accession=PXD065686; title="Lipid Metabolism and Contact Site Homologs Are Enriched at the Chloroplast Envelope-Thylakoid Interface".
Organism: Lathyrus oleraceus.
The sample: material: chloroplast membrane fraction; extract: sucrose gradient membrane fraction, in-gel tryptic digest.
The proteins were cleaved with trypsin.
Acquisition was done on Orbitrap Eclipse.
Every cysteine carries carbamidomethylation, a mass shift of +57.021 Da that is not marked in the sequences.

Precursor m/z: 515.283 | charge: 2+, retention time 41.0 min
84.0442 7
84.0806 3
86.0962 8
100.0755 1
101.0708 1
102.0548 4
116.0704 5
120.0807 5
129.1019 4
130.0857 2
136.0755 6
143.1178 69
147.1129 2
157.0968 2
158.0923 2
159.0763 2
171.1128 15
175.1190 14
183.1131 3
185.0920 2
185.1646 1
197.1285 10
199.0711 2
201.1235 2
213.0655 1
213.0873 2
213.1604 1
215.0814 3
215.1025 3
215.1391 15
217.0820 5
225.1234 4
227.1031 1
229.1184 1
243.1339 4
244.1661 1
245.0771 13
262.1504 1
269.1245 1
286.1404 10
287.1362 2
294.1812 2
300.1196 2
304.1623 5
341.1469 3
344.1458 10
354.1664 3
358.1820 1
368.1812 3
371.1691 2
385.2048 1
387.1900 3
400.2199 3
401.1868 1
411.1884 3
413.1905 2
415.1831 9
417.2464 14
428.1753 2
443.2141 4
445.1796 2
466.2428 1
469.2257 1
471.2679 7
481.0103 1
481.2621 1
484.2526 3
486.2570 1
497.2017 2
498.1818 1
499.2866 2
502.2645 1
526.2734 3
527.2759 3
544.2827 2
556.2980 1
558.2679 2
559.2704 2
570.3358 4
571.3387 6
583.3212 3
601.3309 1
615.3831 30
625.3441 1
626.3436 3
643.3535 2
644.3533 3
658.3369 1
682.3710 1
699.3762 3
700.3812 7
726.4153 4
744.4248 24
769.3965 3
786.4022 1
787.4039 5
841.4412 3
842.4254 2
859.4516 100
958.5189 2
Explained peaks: {"84.0442": "immonium E-H2O", "86.0962": "immonium L/I", "102.0548": "immonium E", "143.1178": "a2", "158.0923": "y1-NH3", "171.1128": "b2", "175.1190": "y1", "185.1646": "internal VL-CO", "201.1235": "internal EV-CO", "213.1604": "internal VL", "215.1025": "internal VD", "215.1391": "internal LE-CO", "217.0820": "internal DE-CO", "225.1234": "internal LE-H2O", "229.1184": "internal EV", "243.1339": "internal LE", "245.0771": "internal DE", "286.1404": "b3", "287.1362": "y2-NH3", "304.1623": "y2", "344.1458": "internal VDE", "387.1900": "a4", "400.2199": "y3-NH3", "415.1831": "b4", "417.2464": "y3", "443.2141": "internal VDEV", "499.2866": "y4-NH3", "615.3831": "y5", "744.4248": "y6", "841.4412": "y7-H2O", "842.4254": "y7-NH3", "859.4516": "y7", "958.5189": "y8"}
Candidate: AVDEVVLER (confidence 0.99)
Mods: none
Intensity explained: 70%
Backbone bonds with an ion: 7 of 8
Protein: Uncharacterized protein (KIW84_064008, A0A9D4WBJ9)
Order taken from the database: none